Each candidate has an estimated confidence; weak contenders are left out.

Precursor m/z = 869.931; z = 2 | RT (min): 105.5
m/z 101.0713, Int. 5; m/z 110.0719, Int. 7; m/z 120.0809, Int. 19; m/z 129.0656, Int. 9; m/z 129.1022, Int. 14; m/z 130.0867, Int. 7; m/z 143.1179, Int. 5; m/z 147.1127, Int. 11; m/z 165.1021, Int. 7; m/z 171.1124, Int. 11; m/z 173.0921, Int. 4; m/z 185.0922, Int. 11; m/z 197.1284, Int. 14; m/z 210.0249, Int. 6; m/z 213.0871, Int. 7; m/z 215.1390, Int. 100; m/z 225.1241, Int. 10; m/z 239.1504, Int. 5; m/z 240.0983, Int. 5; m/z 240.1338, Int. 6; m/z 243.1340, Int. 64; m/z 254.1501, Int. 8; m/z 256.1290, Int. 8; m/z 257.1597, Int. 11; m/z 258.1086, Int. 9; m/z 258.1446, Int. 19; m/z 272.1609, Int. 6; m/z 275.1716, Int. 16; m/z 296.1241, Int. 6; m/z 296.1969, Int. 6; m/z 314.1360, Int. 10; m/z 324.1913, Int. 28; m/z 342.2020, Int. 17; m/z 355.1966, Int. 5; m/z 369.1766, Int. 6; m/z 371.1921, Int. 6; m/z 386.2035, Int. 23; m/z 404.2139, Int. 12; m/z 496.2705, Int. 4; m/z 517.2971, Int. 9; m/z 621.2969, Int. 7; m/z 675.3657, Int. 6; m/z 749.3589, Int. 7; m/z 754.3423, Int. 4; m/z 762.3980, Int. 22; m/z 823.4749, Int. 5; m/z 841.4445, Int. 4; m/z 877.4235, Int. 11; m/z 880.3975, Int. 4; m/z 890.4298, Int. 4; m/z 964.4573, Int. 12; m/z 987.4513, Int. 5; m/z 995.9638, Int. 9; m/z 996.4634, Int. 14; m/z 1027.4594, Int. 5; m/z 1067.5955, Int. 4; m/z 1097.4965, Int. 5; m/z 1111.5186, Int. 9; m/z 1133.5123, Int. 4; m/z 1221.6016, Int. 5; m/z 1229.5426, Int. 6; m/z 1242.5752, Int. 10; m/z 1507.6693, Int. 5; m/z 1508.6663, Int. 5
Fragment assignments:
147.11	y1
1221.60	y10
258.11	b2
371.19	b3
129.10	y1-18
130.09	y1-17
240.10	b2-18
101.07	a1
120.08	imm. F
Ranking: {"QELFSMLEEDELKK": 0.90}
Elemental formula: C76H123N17O27S
Calculated mass: 1737.8495 Da
Share of listed intensity explained: 11%
Bonds covered: 4 of 13
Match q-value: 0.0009
Precursor neutral mass: 1737.847 Da
Stretches of unproven order: Q1-E2, S5-K13

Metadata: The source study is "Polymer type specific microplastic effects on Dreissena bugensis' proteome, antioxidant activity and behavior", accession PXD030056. Species sampled: Dreissena rostriformis bugensis. Conditions of this sample: material: digestive gland. Digestion of the proteins employed trypsin. The instrument used was Q Exactive HF-X.